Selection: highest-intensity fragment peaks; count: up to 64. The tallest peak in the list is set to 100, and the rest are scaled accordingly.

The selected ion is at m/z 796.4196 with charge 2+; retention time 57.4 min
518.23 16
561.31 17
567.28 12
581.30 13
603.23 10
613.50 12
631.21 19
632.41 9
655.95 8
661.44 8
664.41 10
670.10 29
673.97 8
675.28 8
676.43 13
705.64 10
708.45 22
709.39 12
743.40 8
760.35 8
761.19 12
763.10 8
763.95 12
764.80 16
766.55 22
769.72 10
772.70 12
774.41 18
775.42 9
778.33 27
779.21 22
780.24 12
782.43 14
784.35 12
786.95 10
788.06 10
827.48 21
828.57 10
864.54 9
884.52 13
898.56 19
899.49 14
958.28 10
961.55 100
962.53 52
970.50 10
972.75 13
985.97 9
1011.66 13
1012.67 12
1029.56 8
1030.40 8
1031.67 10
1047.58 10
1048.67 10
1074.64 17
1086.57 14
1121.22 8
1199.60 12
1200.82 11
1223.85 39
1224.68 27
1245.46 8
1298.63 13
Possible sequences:
  (pyro)-QEKPDLAYSAIVFK | 0.99
Mods: cyclisation to pyroglutamate on the N-terminus
Calculated monoisotopic mass: 1590.8294 Da
Precursor error: -3.0 ppm
Bond coverage: 8 of 13
Measured neutral mass: 1590.825 Da
Residues the ladder does not order: Q1-K3, P4-D5, S9-A10, F13-K14
Marked peaks:
581.30  b5
664.41  y6
676.43  b6-H2O or y12^2
827.48  y7
828.57  y7+i
898.56  y8
1011.66  y9
1086.57  b10
1199.60  b11
1223.85  y11
1224.68  y11+i
1298.63  b12

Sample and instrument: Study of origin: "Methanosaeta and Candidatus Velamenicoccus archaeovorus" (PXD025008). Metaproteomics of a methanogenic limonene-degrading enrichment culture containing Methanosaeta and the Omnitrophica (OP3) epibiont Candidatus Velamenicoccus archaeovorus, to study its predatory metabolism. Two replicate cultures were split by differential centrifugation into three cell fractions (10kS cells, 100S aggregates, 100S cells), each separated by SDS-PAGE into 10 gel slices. Experimental condition: run type: fraction series; organism: Methanosaeta and Candidatus Velamenicoccus archaeovorus (enrichment culture); material: cells; medium: methanogenic medium with limonene as carbon source; fraction: gel slice 01. Protease used: trypsin. Fragmentation: CID; instrument: LTQ Orbitrap Velos. Fragment tolerance: 0.5 m/z.